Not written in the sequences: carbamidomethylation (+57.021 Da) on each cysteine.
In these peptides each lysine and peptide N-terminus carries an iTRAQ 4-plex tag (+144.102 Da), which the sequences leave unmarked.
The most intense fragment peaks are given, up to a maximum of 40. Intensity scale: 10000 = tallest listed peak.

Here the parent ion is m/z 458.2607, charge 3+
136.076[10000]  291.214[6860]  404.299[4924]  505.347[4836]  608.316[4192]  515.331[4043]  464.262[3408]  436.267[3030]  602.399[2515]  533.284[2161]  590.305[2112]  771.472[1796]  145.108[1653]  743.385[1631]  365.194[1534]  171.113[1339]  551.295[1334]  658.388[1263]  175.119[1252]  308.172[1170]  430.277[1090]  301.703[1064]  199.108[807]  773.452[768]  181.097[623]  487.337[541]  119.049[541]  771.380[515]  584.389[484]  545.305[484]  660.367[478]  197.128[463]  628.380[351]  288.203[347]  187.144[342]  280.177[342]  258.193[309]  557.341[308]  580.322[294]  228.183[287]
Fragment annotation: 291.214: y1+ +K, 404.299: y2+ +L, 505.347: y3+ +T, 602.399: y4+ +P, 301.703: y4++, 308.172: b1+ +Y, 365.194: b2+ +G, 464.262: b3+ +V, 551.295: b4+ +S, 608.316: b5+ +G, 771.380: b6+ +Y, 487.337: y3-H2O+, 584.389: y4-H2O+, 533.284: b4-H2O+, 590.305: b5-H2O+, 280.177: a1+, 436.267: a3+, 580.322: a5+, 743.385: a6+, 171.113: PT-CO internal, 181.097: PT-H2O internal, 199.108: PT internal, 136.076: immonium Y, 145.108: cleaved tag
Peptide candidates:
* YGVSGYPTLK - firm, 99%
Calculated monoisotopic mass: 1371.7642 Da
Precursor error: -2.8 ppm
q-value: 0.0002
Protein: Protein disulfide-isomerase A3 (Pdia3, P27773)
Species: Mus musculus
Precursor neutral mass: 1371.760 Da
Order not fixed by the main ion series: none

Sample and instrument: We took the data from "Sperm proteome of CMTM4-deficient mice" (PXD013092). Source species: Mus musculus. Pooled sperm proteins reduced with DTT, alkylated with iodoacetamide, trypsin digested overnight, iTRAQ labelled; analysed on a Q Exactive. Conditions of this sample: material: sperm; itraq mix: Cmtm4 knockout and wild type. Proteins were digested with trypsin. The experiment used Q Exactive as its mass spectrometer.